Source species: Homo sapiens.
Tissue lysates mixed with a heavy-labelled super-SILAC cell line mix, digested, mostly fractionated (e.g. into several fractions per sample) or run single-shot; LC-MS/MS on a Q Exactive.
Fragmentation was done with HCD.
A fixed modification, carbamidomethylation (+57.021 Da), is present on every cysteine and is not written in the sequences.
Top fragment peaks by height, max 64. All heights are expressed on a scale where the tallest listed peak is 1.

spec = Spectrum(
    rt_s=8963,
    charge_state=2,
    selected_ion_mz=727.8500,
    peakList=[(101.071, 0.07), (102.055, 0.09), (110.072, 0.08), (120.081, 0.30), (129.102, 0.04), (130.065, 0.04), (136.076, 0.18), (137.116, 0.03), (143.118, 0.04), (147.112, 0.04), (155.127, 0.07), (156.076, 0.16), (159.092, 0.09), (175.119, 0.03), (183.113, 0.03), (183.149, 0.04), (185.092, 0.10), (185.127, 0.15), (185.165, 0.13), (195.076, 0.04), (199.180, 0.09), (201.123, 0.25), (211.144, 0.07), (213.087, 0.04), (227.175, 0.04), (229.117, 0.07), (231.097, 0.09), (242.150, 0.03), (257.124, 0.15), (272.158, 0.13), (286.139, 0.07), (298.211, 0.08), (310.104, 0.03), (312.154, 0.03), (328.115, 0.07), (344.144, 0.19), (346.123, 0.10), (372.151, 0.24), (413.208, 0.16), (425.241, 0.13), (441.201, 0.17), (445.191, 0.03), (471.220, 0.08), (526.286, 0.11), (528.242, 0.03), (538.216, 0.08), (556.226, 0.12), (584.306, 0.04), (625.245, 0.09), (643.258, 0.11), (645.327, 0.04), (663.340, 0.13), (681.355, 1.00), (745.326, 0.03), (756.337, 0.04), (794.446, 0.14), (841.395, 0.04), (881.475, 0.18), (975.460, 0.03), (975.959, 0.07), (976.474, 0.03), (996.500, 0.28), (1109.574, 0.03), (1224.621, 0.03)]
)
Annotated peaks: 102.055 a1 | 110.072 immonium H | 156.076 y1 | 183.113 internal-SL-18 | 183.149 internal-LP-28 | 201.123 internal-SL | 211.144 internal-LP | 213.087 b2-18 | 229.117 internal-N[Deamidated]L | 231.097 b2 | 257.124 y2 | 328.115 b3-18 | 344.144 internal-N[Deamidated]LD | 346.123 b3 | 372.151 y3 | 425.241 internal-PLVD | 441.201 b4-18 | 445.191 internal-TN[Deamidated]LD | 471.220 y4 | 526.286 internal-PLVDT | 556.226 b5-18 | 584.306 y5 | 643.258 b6-18 | 663.340 y12^2+ | 681.355 y6 | 756.337 b7-18 | 794.446 y7 | 881.475 y8 | 996.500 y9 | 1109.574 y10 | 1224.621 y11
Sequences that fit:
- ETN[Deamidated]LDSLPLVDTH (prob. 90%)
Calculated monoisotopic mass: 1453.6937 Da; Matched intensity: 64%; Bond coverage: 12 of 12; Precursor neutral mass: 1453.685 Da; Order not shown by the fragments: none